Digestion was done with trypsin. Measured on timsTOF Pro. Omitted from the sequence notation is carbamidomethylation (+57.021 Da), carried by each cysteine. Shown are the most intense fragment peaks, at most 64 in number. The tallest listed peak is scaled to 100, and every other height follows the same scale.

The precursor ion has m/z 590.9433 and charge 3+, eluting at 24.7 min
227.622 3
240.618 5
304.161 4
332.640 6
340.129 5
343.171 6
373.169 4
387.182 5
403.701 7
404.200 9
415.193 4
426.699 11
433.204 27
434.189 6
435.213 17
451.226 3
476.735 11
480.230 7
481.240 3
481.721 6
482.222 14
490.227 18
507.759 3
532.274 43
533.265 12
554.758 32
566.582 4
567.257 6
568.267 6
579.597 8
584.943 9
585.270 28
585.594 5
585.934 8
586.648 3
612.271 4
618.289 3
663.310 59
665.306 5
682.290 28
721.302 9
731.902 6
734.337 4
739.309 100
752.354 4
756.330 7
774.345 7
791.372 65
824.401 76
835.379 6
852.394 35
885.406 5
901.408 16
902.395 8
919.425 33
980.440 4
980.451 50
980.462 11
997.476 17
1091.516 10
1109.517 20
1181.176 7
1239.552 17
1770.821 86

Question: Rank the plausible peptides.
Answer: ARDHSDGLQQMVEER (very high)

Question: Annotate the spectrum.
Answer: 240.618 [b4^2]; 304.161 [y2]; 332.640 [b6-H2O^2]; 343.171 [b3]; 373.169 [int SDGL]; 387.182 [y6-H2O^2]; 415.193 [y3-H2O]; 426.699 [b8^2]; 433.204 [y3]; 480.230 [b4]; 481.721 [b9-H2O^2]; 482.222 [b9-NH3^2]; 507.759 [y8-H2O^2]; 532.274 [y4]; 554.758 [b10^2]; 567.257 [b5]; 584.943 [precursor-H2O^3]; 585.270 [precursor-NH3^3]; 663.310 [y5]; 682.290 [b6]; 721.302 [b7-H2O]; 734.337 [b13^2]; 739.309 [b7]; 774.345 [y6-NH3]; 791.372 [y6]; 824.401 [a8]; 852.394 [b8]; 901.408 [y7-H2O]; 902.395 [y7-NH3]; 919.425 [y7]; 980.451 [b9]; 1239.552 [b11]; 1770.821 [precursor]

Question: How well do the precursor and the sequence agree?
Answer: The error is -1.9 ppm relative to the theoretical m/z of 590.9444.

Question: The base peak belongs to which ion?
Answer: m/z 739.309: b7, the first 7 residues (ARDHSDG), charge 1+.

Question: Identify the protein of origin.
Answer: Photosensory histidine protein kinase LovK (lovK, A0A0H3C379), residues 146 to 160.